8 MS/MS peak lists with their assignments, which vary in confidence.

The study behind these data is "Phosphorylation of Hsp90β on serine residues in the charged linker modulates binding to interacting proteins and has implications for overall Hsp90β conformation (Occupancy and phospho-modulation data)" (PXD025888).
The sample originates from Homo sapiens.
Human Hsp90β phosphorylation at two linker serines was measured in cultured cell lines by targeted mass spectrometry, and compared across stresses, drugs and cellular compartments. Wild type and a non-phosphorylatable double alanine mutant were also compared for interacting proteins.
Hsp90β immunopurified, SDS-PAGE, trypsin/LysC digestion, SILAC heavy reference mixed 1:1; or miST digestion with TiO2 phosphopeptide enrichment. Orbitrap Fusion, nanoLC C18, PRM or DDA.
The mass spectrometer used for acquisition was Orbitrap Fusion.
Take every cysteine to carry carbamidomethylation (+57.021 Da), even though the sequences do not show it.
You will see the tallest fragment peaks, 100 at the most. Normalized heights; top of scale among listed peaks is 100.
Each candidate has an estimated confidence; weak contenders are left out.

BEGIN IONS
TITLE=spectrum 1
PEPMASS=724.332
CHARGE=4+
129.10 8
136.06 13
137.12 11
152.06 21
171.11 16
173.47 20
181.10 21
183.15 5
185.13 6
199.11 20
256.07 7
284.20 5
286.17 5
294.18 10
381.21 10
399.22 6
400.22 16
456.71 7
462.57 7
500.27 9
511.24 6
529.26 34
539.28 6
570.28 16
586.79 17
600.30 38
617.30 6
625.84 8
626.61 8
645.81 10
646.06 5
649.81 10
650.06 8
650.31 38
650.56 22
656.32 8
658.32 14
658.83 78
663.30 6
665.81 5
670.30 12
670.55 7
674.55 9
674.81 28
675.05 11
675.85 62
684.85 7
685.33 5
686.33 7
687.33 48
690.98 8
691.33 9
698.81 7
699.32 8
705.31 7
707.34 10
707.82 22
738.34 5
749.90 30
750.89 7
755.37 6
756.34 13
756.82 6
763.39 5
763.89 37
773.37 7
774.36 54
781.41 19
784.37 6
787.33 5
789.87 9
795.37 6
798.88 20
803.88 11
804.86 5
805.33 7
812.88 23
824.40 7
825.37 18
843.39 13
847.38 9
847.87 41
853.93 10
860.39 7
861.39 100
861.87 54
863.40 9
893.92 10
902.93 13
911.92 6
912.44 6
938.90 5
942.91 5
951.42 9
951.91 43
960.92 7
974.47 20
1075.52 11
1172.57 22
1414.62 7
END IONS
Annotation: y1 +R[Label:13C(6)15N(4)] 185.13, y2 +T 286.17, y3 +N 400.22, y4 +E 529.26, y5 +A 600.30, y6 +S 687.33, y7 +S 774.36, y8 +S 861.39, y9 +I 974.47, y10 +T 1075.52, y11 +P 1172.57, y11^2 586.79, y18^3 690.98, b7 824.40, b9^2 +SR[Label:13C(6)15N(4)] 539.28, b13^2 805.33, b14^2 +L 861.87, b16^2 +PT 960.92, y6-NH3 670.30, y7-H2O 756.34, y8-H2O 843.39, y14-H2O^2 773.37, y16-H3PO4^2 860.39, b11-H3PO4^2 617.30, b12-H3PO4 1414.62, b12-H3PO4^2 707.82, b14-H3PO4^2 812.88, b16-H3PO4^2 911.92, b16-H2O^2 951.91, int(PT-CO) 171.11, int(PT-H2O) 181.10, int(PT) 199.11, int(PTIS) 399.22, b16-H3PO4^2 isotope 912.44
Candidate peptides: {"LR[Label:13C(6)15N(4)]EQGTESR[Label:13C(6)15N(4)]S[Phospho]ST[Phospho]PLPTISSSAENTR[Label:13C(6)15N(4)]": "low, 45%", "LR[Label:13C(6)15N(4)]EQGTESR[Label:13C(6)15N(4)]SS[Phospho]T[Phospho]PLPTISSSAENTR[Label:13C(6)15N(4)]": "very low, 25%", "LR[Label:13C(6)15N(4)]EQGTESR[Label:13C(6)15N(4)]S[Phospho]S[Phospho]TPLPTISSSAENTR[Label:13C(6)15N(4)]": "very low, 15%", "LR[Label:13C(6)15N(4)]EQGTES[Phospho]R[Label:13C(6)15N(4)]SST[Phospho]PLPTISSSAENTR[Label:13C(6)15N(4)]": "very low, 5%"}
The doubt is over which residue is modified.

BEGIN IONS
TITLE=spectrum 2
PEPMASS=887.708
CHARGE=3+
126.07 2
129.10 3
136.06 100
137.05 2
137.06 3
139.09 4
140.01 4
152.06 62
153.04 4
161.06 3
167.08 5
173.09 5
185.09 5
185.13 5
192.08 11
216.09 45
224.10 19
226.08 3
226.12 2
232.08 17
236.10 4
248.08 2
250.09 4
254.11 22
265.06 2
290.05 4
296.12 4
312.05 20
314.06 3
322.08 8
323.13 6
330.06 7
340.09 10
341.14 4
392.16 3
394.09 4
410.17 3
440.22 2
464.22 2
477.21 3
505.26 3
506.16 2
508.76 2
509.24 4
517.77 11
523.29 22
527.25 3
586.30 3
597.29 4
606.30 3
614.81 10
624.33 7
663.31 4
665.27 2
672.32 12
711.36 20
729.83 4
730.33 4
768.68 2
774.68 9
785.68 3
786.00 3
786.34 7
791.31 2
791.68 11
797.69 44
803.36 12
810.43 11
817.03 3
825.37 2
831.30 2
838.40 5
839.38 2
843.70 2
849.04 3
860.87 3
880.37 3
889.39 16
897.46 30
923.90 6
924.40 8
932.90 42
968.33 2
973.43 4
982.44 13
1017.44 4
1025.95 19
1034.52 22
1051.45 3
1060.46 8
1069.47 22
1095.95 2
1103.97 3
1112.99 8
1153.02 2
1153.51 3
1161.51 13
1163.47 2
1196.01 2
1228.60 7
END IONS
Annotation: y1 +R[Label:13C(6)15N(4)] 185.13, y5 523.29, y6 +T 624.33, y7 +S 711.36, y8 +V 810.43, y9 +S 897.46, y10 +H 1034.52, y10^2 517.77, y11^2 +H 586.30, y12 +G 1228.60, y12^2 614.81, y13^2 +D 672.32, y14^2 +D 729.83, y15^2 +F 803.36, y16^2 +D 860.87, y17^2 +G 889.39, y18^2 +S 932.90, y19^2 +V 982.44, y20^2 +S 1025.95, y21^2 +S 1069.47, y22^2 +S 1112.99, y23^2 +P 1161.51, y23^3 774.68, b2 +AT 173.09, b3 +S[Phospho] 340.09, y10-H2O^2 508.76, y13-H2O^2 663.31, y17-H2O^2 880.37, y18-H2O^2 923.90, y18-NH3^2 924.40, y19-H2O^2 973.43, y20-NH3^2 1017.44, y21-H2O^2 1060.46, y24-H3PO4^2 1196.01, b3-H2O 322.08, b5-H2O 506.16, int(PS-H2O) 167.08, int(PS) 185.09, int(S[Phospho]P) 265.06, y14^2 isotope 730.33
Candidate peptides: {"ATS[Phospho]PSSSVSGDFDDGHHSVSTPGPSR[Label:13C(6)15N(4)]": "high, 98%"}

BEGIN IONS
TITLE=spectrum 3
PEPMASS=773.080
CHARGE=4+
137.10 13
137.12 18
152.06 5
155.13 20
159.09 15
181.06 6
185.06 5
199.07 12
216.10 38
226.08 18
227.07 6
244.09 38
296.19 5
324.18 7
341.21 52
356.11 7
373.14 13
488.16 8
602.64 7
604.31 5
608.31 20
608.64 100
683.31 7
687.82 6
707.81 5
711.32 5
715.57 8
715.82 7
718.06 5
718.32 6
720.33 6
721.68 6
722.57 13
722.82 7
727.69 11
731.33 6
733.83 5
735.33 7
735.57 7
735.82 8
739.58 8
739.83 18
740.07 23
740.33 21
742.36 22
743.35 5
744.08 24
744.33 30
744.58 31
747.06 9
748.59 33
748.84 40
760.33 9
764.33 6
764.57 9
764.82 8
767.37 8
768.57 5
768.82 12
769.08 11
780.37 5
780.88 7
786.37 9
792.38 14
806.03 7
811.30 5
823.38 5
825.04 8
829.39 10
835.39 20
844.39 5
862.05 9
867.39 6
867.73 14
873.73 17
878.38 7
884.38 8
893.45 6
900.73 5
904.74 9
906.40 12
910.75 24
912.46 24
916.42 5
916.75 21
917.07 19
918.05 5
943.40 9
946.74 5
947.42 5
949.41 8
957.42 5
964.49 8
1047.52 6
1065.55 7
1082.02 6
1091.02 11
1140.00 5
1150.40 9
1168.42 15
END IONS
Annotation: y1 +K[Label:13C(6)15N(2)] 155.13, y2 +W 341.21, y6 893.45, y7 +A 964.49, y8 +T 1065.55, y10^2 +AA 604.31, y13^2 +HSE 780.88, y15^2 +PR[Label:13C(6)15N(4)] 912.46, y15^3 608.64, y18^3 +NSS[Phospho] 731.33, y19^2 +S 1140.00, y19^3 760.33, y20^3 +H 806.03, y21^3 +G 825.04, y23^3 +DE 906.40, y24^3 +E 949.41, b2 +NE 244.09, b3 +E 373.14, b4 +D 488.16, b7 +EGH 811.30, y1-H2O 137.12, y2-NH3 324.18, y8-H2O 1047.52, y19-H3PO4^2 1091.02, b2-H2O 226.08, b2-NH3 227.07, b3-NH3 356.11, b11-H3PO4 1168.42, a2 216.10, p-H3PO4^4 748.59, p-H2O^4 768.57, p-NH3^4 768.82, immonium W 159.09, p-H3PO4^4 isotope 748.84, p-NH3^4 isotope 769.08
Candidate peptides: {"NEEDEGHSNSS[Phospho]PR[Label:13C(6)15N(4)]HSEAATAQR[Label:13C(6)15N(4)]EEWK[Label:13C(6)15N(2)]": "medium, 80%", "NEEDEGHSNS[Phospho]SPR[Label:13C(6)15N(4)]HSEAATAQR[Label:13C(6)15N(4)]EEWK[Label:13C(6)15N(2)]": "very low, 10%", "NEEDEGHS[Phospho]NSSPR[Label:13C(6)15N(4)]HSEAATAQR[Label:13C(6)15N(4)]EEWK[Label:13C(6)15N(2)]": "very low, 5%"}
The doubt is over which residue is modified.

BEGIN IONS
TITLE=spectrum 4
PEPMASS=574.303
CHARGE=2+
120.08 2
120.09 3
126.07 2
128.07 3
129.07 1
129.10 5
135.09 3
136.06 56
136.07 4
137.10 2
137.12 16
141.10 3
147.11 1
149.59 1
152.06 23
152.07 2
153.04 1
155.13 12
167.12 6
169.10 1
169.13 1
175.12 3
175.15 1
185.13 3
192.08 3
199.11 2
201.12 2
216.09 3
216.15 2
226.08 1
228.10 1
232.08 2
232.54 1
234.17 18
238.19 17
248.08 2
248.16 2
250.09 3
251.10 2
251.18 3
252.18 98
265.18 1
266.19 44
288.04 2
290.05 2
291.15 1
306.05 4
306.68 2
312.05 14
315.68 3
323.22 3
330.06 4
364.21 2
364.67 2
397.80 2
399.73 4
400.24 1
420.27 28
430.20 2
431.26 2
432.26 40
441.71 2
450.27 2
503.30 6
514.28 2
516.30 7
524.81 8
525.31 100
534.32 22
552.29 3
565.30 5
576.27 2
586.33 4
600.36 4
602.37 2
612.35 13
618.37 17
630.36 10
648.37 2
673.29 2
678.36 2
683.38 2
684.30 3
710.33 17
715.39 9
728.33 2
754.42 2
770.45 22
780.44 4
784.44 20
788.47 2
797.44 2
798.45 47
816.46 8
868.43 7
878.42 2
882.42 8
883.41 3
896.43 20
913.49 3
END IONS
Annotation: y1 +K[Label:13C(6)15N(2)] 155.13, y2 +P 252.18, y3 +A 323.22, y4 +P 420.27, y6 +PT 618.37, y8 +PS[Phospho] 882.42, y8^2 441.71, b2 +R[Label:13C(6)15N(4)]V 266.19, b6 728.33, b6^2 364.67, b8 +PA 896.43, y1-H2O 137.12, y2-H2O 234.17, y6-H2O 600.36, y8-H3PO4 784.44, b4-H3PO4 432.26, b6-H3PO4 630.36, b6-H2O 710.33, b6-H3PO4^2 315.68, b7-H3PO4^2 364.21, b8-H3PO4 798.45, b8-H2O 878.42, b8-H3PO4^2 399.73, a2 238.19, a8 868.43, p-H3PO4^2 525.31, p-H2O^2 565.30, int(PA-CO) 141.10, int(PA) 169.10, int(PT) 199.11, b8-H3PO4^2 isotope 400.24
Candidate peptides: {"R[Label:13C(6)15N(4)]VPS[Phospho]PTPAPK[Label:13C(6)15N(2)]": "high, 98%"}

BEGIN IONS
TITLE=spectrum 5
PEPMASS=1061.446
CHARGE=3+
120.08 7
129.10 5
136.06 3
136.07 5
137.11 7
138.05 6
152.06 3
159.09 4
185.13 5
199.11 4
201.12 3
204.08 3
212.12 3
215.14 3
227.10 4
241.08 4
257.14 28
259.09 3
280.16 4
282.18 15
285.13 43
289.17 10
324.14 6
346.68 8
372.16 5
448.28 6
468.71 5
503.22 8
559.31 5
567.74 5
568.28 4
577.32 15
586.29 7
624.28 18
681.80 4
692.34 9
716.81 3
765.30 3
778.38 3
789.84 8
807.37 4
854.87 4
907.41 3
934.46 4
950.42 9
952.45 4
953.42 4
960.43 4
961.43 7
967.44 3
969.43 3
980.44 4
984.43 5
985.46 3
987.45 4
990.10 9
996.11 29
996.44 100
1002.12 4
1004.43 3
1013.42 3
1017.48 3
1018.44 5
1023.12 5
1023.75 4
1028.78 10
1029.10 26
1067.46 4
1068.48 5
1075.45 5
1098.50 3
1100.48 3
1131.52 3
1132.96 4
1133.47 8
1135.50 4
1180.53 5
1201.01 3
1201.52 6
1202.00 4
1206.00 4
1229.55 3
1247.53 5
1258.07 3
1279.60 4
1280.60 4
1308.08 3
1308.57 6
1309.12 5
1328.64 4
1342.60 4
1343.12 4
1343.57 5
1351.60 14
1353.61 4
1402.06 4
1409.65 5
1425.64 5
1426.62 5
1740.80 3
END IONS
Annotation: y1 +R[Label:13C(6)15N(4)] 185.13, y2 +P 282.18, y3 +R[Label:13C(6)15N(4)] 448.28, y4 +E 577.32, y4^2 289.17, y5 +D 692.34, y5^2 346.68, y6 +D 807.37, y7^2 +E 468.71, b2 +HF 285.13, b3 +S 372.16, b5 +TL 586.29, b8 +K[Label:13C(6)15N(2)]DD 952.45, b9 +D 1067.46, b13^2 778.38, y4-H2O 559.31, y4-H2O^2 280.16, y8-H3PO4^2 503.22, y9-H3PO4^2 567.74, y10-H3PO4^2 624.28, y11-H3PO4^2 681.80, y12-H3PO4^2 765.30, b5-H2O 568.28, b23-H3PO4^2 1402.06, a2 257.14, p-H3PO4^3 1028.78, immonium F 120.08, p-H3PO4^3 isotope 1029.10, b9 isotope 1068.48
Candidate peptides: {"HFSTLK[Label:13C(6)15N(2)]DDDLVEFS[Phospho]DLES[Phospho]EDDER[Label:13C(6)15N(4)]PR[Label:13C(6)15N(4)]": "high, 98%"}

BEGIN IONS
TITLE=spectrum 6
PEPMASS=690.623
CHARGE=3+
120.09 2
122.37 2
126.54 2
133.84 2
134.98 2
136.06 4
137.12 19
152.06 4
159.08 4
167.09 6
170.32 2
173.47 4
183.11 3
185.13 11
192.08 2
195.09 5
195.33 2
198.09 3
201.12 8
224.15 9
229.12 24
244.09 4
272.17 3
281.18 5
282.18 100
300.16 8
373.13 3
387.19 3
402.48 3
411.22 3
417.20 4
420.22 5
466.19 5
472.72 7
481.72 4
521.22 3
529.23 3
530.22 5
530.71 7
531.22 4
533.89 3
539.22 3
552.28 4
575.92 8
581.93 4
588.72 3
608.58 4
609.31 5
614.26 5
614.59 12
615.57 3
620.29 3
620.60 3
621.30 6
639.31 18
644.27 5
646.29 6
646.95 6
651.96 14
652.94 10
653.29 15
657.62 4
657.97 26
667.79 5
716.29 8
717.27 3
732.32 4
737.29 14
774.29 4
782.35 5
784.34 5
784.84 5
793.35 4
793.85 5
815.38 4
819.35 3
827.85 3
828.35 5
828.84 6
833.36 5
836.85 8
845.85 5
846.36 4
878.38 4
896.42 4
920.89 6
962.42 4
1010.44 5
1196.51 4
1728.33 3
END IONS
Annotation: y1 +R[Label:13C(6)15N(4)] 185.13, y2 +P 282.18, y6 737.29, y8^2 +GH 466.19, y9^2 +E 530.71, y12^2 +EED 717.27, y13^2 +N 774.29, y16^3 +ASK[Label:13C(6)15N(2)] 614.59, b2 +ID 229.12, b3 +A 300.16, b4 +S 387.19, b9 1010.44, b11 +EG 1196.51, y5-H3PO4 552.28, y6-H3PO4 639.31, y8-H3PO4^2 417.20, y9-H3PO4 962.42, y9-H3PO4^2 481.72, y10-H3PO4^2 539.22, y14-H3PO4^2 793.35, y15-H3PO4^2 836.85, b8-NH3 878.38, b16-H3PO4^2 845.85, a2 201.12, p-H3PO4^3 657.97, int(AS) 159.08, int(GH-CO) 167.09, int(GH) 195.09, int(SK[Label:13C(6)15N(2)]) 224.15, int(NE) 244.09, int(NEE) 373.13, y9^2 isotope 531.22, y14-H3PO4^2 isotope 793.85, b16-H3PO4^2 isotope 846.36
Candidate peptides: {"IDASK[Label:13C(6)15N(2)]NEEDEGHSNSS[Phospho]PR[Label:13C(6)15N(4)]": "fairly high, 90%", "IDASK[Label:13C(6)15N(2)]NEEDEGHSNS[Phospho]SPR[Label:13C(6)15N(4)]": "very low, 5%"}
The doubt is over which residue is modified.

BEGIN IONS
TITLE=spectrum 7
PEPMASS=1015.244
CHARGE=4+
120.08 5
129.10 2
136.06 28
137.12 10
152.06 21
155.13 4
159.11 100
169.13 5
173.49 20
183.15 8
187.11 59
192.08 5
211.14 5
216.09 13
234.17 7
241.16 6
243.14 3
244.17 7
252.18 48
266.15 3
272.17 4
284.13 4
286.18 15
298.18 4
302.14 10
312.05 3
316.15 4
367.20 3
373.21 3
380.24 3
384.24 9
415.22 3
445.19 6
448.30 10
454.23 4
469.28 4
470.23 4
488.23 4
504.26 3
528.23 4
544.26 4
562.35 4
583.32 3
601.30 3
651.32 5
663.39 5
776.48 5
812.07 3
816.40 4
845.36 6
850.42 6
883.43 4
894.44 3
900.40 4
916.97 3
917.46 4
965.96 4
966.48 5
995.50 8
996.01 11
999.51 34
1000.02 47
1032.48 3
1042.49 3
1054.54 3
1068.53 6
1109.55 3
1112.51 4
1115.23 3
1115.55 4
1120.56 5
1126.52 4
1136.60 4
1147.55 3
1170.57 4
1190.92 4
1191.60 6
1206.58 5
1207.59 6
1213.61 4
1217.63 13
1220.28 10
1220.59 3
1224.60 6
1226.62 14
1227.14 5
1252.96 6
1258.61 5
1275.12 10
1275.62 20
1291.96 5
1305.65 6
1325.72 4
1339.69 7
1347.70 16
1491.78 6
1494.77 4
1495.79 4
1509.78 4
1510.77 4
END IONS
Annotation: y1 +K[Label:13C(6)15N(2)] 155.13, y2 +P 252.18, y4 +PV 448.30, y5 +N 562.35, y6 +T 663.39, y7 +I 776.48, y12 1347.70, y13 +F 1494.77, y14^2 +H 816.40, y18^2 999.51, y20^2 +SS[Phospho] 1126.52, y22^2 +LS 1226.62, y23^2 +P 1275.12, y23^3 850.42, y24^3 +V 883.43, y33^3 1190.92, b2 +SV 187.11, b3 +V 286.18, b4 +S 373.21, b5 +D 488.23, b15 1509.78, y1-H2O 137.12, y2-H2O 234.17, y7-NH3^2 380.24, b5-H2O 470.23, b6-H2O 583.32, b11-H2O 1112.51, b13-H2O 1305.65, b15-H2O 1491.78, a2 159.11, int(PL-CO) 183.15, int(PL) 211.14, int(LE) 243.14, int(PPA) 266.15, int(VSD-H2O) 284.13, int(PLS) 298.18, int(VSD) 302.14, int(SDL) 316.15, int(PPAT) 367.20, int(VSDL) 415.22, int(SDLE) 445.19, int(PPATH) 504.26, int(PPATHF) 651.32, immonium F 120.08, y18^2 isotope 1000.02, y23^2 isotope 1275.62, y13 isotope 1495.79, b15 isotope 1510.77
Candidate peptides: {"SVVSDLEADDVK[Label:13C(6)15N(2)]GSVPLSSS[Phospho]PPATHFPDETEITNPVPK[Label:13C(6)15N(2)]": "medium, 75%", "SVVSDLEADDVK[Label:13C(6)15N(2)]GSVPLSS[Phospho]SPPATHFPDETEITNPVPK[Label:13C(6)15N(2)]": "very low, 15%", "SVVSDLEADDVK[Label:13C(6)15N(2)]GSVPLS[Phospho]SSPPATHFPDETEITNPVPK[Label:13C(6)15N(2)]": "very low, 5%"}
The doubt is over which residue is modified.

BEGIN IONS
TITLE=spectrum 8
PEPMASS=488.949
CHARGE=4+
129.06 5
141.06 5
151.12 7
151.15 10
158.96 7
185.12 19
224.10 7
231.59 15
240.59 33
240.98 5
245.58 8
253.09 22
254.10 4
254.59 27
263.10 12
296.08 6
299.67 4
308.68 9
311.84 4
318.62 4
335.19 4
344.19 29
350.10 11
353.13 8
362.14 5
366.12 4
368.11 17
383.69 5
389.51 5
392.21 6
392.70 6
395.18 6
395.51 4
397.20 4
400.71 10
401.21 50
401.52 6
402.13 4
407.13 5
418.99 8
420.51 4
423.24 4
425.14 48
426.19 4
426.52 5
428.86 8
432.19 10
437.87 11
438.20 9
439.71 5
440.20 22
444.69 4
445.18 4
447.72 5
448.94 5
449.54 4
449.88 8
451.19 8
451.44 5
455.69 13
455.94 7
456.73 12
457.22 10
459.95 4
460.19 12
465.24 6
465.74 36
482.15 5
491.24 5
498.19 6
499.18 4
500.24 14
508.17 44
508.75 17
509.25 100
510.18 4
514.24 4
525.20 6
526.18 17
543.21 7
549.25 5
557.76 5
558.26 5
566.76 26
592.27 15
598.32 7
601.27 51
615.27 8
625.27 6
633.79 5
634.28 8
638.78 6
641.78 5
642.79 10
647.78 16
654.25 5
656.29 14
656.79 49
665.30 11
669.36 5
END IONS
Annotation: y1 +R[Label:13C(6)15N(4)] 185.12, y5^2 308.68, y6^2 +A 344.19, y7^2 +N 401.21, y8^2 +E 465.74, y9^2 +S 509.25, y10^2 +D 566.76, b2 +HD 253.09, b3 +D 368.11, b4 +G 425.14, b5 +T 526.18, b6 +Q 654.25, y7-NH3^2 392.70, y8-H2O^2 456.73, y8-NH3^2 457.22, y9-H2O^2 500.24, y10-H2O^2 557.76, y10-NH3^2 558.26, y11-H3PO4^2 601.27, y12-H3PO4^2 665.30, b3-H2O 350.10, b4-H2O 407.13, b5-H2O 508.17, b5-H2O^2 254.59, b6-H2O^2 318.62, b7-H3PO4^2 362.14, a5 498.19, int(AG) 129.06, b2 isotope 254.10, a5 isotope 499.18
Candidate peptides: {"HDDGTQS[Phospho]DSENAGAHR[Label:13C(6)15N(4)]R[Label:13C(6)15N(4)]": "fairly high, 85%", "HDDGTQSDS[Phospho]ENAGAHR[Label:13C(6)15N(4)]R[Label:13C(6)15N(4)]": "very low, 15%"}
The doubt is over which residue is modified.